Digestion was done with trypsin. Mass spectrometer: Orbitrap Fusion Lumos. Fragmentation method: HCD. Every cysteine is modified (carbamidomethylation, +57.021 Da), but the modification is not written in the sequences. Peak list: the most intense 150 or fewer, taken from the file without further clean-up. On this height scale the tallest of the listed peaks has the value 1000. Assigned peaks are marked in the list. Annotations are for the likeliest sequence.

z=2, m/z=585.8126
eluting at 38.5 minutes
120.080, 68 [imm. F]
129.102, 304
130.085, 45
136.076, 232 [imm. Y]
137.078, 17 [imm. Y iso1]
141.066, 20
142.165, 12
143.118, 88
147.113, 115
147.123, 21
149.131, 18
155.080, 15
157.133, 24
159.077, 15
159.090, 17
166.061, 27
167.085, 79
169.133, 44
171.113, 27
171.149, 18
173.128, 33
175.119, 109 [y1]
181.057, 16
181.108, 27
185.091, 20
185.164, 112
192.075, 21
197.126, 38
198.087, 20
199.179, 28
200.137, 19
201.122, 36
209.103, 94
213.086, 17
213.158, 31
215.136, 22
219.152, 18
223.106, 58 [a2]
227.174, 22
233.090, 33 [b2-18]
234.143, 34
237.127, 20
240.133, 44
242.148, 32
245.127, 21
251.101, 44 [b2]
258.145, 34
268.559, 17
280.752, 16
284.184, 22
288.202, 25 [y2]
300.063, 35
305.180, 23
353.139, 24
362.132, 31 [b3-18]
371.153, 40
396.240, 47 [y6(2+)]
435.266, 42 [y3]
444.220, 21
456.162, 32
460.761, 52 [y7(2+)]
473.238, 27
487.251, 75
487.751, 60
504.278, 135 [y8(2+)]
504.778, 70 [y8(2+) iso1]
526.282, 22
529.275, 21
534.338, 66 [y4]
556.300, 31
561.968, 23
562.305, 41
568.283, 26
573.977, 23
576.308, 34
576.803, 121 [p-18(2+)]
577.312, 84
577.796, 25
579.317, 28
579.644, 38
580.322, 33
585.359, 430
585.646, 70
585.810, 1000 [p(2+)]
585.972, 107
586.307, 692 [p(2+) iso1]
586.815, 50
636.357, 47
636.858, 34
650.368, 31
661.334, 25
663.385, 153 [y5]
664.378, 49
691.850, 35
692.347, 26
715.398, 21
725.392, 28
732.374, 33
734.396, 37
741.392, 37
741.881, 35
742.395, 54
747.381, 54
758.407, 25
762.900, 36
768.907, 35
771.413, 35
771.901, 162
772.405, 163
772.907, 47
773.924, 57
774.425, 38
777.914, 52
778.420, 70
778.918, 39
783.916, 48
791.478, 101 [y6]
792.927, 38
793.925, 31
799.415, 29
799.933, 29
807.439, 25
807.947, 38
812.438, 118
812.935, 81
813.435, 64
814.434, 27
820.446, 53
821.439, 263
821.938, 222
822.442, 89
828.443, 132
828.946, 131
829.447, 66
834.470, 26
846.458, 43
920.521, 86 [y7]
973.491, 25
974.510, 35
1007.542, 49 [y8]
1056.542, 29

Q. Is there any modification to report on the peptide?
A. None.

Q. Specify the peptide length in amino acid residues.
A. 9 residues long.

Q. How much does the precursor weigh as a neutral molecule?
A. The value is 1169.611 Da, the product of (m/z − 1.00728) and 2.

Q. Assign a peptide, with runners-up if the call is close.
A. YSEKEVFIR [firm]

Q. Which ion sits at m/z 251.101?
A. What appears at m/z 251.101 is b2, namely the first 2 residues (YS), charge 1+.

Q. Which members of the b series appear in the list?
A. b2.